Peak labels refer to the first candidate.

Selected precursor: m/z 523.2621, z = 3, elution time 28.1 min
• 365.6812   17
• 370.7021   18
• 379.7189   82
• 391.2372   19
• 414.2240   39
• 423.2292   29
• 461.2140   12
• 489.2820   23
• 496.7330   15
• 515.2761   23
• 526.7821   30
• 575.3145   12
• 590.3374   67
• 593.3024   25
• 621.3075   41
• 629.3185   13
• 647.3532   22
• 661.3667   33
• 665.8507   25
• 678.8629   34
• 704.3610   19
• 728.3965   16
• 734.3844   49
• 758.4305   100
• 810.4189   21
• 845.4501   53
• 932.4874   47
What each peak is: 621.3075 is b5, 593.3024 is a5, 647.3532 is y6, 810.4189 is y7, 391.2372 is y3, 496.7330 is b8++, 461.2140 is b7++
Proposed peptide: SRDYVHYANAPFK
Reliability: 0.90
Modifications: none | Elemental formula: C72H102N20O20 | Monoisotopic mass: 1566.7579 Da | Precursor mass error: +4.2 ppm | Explained intensity: 18% | Cleavages seen: 5 of 12 | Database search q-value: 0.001 | Protein's organism: Arabidopsis thaliana | Measured neutral mass: 1566.764 Da

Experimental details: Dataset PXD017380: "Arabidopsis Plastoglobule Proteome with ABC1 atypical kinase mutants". Source organism: Arabidopsis thaliana. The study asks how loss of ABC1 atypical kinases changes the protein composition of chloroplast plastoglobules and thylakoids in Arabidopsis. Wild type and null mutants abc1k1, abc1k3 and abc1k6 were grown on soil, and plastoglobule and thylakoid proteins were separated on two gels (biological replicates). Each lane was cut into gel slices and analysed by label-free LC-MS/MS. Sample conditions: strain: Col-0; time: 2.5 weeks growth; medium: soil, 16 hour photoperiod. Proteins were proteolysed with trypsin. Measured on Q Exactive.